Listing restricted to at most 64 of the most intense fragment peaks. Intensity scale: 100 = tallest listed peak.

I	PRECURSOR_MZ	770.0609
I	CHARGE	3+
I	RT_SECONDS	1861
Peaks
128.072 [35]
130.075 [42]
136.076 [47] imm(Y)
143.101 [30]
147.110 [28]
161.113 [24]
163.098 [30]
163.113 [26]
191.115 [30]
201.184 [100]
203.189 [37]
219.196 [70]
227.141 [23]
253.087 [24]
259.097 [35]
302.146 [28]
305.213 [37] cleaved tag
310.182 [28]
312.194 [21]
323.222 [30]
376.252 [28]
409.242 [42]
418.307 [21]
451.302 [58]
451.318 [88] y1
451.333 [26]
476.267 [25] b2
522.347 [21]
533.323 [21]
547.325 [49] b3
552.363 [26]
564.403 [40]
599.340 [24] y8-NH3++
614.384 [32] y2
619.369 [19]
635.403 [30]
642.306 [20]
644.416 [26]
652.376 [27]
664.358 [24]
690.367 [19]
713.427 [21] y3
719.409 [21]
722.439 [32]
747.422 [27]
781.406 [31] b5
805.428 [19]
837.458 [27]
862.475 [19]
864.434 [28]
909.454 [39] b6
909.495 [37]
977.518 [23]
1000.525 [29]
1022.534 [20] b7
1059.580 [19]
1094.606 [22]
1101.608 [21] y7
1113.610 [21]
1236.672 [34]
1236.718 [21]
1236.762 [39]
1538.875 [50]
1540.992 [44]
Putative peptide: (itraq8)-GNAYAQIAIGTDDVYK(itraq8) at M+1
Probability correct: 0.85
Next best: n/a
Modified residues: an iTRAQ 8-plex tag on the N-terminus and an iTRAQ 8-plex tag on K16; Monoisotopic mass: 2306.2368 Da; Share of listed intensity explained: 21%; Cleavages seen: 9 of 15; Precursor neutral mass: 2307.161 Da (M+1 peak); Order not shown by the fragments: G1-N2, Y4-A5, A8-I9, G10-D13

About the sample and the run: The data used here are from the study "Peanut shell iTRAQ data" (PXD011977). In terms of species, the sample is from Arachis hypogaea. Recorded for this sample: run type: fraction series; material: shell; extract: high-pH reversed-phase peptide fraction; itraq channels: mixed treatment conditions. The digest was prepared with trypsin. Mass spectrometer used: TripleTOF 5600.